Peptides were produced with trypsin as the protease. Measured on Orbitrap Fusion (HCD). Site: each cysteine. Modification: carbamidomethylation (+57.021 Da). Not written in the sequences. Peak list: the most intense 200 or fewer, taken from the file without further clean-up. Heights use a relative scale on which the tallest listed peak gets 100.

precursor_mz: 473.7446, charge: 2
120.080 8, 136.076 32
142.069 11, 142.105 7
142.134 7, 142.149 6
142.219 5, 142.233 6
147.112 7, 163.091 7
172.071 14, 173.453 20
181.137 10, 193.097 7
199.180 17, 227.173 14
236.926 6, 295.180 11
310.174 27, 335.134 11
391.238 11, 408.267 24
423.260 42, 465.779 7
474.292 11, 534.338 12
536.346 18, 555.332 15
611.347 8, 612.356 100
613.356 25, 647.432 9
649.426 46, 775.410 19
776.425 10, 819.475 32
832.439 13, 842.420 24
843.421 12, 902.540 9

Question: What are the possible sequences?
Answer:
1. NGYGFINR(+6) (high, 99%)

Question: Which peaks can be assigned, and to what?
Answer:
imm. F 120.080
imm. Y 136.076
b2 172.071
y1 181.137
y2 295.180
b3 335.134
y3-NH3 391.238
y3 408.267
y4 555.332
y5 612.356
y5 13C 613.356
y6 775.410
y7 832.439

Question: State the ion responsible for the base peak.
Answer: Peak at m/z 612.356, assigned y5: the last 5 residues (GFINR), charge 1+.